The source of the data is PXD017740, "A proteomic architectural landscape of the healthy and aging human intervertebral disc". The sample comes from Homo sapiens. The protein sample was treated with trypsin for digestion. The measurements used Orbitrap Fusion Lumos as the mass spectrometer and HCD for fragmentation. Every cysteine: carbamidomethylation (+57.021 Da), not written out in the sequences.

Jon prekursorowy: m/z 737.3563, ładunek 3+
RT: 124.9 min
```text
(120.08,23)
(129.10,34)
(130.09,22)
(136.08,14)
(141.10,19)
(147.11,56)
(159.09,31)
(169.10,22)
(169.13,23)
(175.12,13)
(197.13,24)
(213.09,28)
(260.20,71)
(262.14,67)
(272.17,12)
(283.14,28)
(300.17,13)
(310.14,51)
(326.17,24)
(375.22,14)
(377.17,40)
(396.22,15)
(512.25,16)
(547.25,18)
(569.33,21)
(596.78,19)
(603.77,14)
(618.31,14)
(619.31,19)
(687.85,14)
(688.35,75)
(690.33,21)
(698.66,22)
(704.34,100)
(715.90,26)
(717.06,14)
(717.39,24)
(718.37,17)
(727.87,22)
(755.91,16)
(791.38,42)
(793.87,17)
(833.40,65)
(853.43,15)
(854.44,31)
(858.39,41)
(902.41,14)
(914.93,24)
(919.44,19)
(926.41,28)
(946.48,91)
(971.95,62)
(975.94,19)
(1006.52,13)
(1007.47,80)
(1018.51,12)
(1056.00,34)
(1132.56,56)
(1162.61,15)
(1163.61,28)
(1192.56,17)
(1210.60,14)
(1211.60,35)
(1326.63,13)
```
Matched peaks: 147.11 (y1 +K), 260.20 (y2 +L), 375.22 (y3 +D), 690.33 (y6 +AED), 791.38 (y7 +T), 919.44 (y8 +Q), 1018.51 (y9 +V), 793.87 (y14^2), 858.39 (y15^2 +E), 914.93 (y16^2 +L), 971.95 (y17^2 +N), 1007.47 (y18^2 +A), 1056.00 (y19^2 +P), 704.34 (y19^3), 197.13 (b2 +VP), 1192.56 (b11), 129.10 (y1-H2O), 130.09 (y1-NH3), 902.41 (y8-NH3), 169.13 (a2), 283.14 (int. PAN), 396.22 (int. PANL), 120.08 (imm(F))
Rank 1: VPANLENVGFEVQTAEDDLK plus a sodium ion in place of a proton (+21.982 Da), site not determined
Conf.: 0.90
From protein: Complement component C6 (C6, P13671) | Species: Homo sapiens